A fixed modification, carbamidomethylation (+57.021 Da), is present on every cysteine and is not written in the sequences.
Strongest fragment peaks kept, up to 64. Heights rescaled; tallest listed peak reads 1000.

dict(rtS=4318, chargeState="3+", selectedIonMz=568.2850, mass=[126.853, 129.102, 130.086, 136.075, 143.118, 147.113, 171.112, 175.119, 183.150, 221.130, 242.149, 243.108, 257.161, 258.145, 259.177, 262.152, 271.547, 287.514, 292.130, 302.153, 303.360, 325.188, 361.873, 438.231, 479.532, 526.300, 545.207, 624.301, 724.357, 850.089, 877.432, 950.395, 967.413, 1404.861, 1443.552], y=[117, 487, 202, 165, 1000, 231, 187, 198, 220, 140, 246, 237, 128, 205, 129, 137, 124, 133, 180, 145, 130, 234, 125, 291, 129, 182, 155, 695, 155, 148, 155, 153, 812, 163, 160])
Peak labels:
y1 +K 147.113
y3 +YQ 438.231
y5 +GE 624.301
y8 +NND 967.413
b2 +GL 171.112
b5 +IQN 526.300
y1-H2O 129.102
y1-NH3 130.086
y2-H2O 257.161
y2-NH3 258.145
y8-NH3 950.395
a2 143.118
IQ internal 242.149
QN internal 243.108
YQ internal 292.130
NPL internal 325.188
imm. Y 136.075
Call: GLIQNPLNNDGEYQK
Conf.: strong, 90%
PTMs: none | Precursor mass error: +0.6 ppm | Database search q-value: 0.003 | Protein: Uncharacterized protein YozI (yozI, O31838) | Residues: 14-28 | Protein's organism: Bacillus subtilis

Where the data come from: Species in the dataset: Escherichia coli and Bacillus subtilis subsp. subtilis 6051-HGW. Recorded for this sample: strain: ATCC 6051; material: cells; medium: Bacillus minimal medium with glucose; treatment: glucose-2-13C labeling; dose: 0% 13C2 glucose (natural abundance). Proteins were digested with trypsin. Setup: Q Exactive Plus, HCD.